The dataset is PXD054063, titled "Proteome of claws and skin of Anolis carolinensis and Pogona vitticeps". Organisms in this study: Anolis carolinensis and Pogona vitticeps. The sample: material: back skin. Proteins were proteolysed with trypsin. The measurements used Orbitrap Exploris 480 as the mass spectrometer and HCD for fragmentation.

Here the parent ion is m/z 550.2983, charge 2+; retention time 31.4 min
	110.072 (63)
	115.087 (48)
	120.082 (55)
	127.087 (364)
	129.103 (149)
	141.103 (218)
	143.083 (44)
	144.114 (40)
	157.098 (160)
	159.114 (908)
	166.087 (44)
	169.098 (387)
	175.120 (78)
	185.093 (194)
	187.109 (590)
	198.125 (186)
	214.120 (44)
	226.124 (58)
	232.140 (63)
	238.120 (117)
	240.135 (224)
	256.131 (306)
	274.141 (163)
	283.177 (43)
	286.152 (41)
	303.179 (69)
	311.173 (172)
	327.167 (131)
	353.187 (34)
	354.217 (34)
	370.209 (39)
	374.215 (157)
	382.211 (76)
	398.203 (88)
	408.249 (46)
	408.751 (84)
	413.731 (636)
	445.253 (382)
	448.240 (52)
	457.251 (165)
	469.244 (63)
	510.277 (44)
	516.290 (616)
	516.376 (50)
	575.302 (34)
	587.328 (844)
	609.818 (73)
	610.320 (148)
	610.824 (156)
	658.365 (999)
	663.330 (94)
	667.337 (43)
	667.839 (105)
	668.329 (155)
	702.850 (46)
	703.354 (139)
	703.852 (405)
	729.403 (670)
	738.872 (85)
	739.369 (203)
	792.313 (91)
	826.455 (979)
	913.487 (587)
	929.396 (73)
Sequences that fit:
* SVSPAAAAAAAGR - 0.99
Modified residues: none
Formula: C45H78N16O16
Monoisotopic mass: 1098.5782 Da
Bond coverage: 11 of 12
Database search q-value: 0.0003
From protein: Titin (TTN, A0ABM5EUM0)
Taxon: Pogona vitticeps
Matched peaks: 115.087 [internal AA-CO], 143.083 [internal AA], 157.098 [internal SP-CO], 159.114 [a2], 169.098 [b2-H2O], 175.120 [y1], 185.093 [internal SP], 187.109 [b2], 214.120 [internal AAA], 232.140 [y2], 240.135 [internal PAA], 256.131 [b3-H2O], 274.141 [b3], 286.152 [y3-NH3], 303.179 [y3], 311.173 [internal PAAA], 327.167 [internal SPAA], 353.187 [b4-H2O], 374.215 [y4], 382.211 [internal PAAAA], 413.731 [y10 2+], 445.253 [y5], 448.240 [y11-H2O 2+], 457.251 [y11 2+], 516.290 [y6], 587.328 [y7], 658.365 [y8], 729.403 [y9], 826.455 [y10], 913.487 [y11]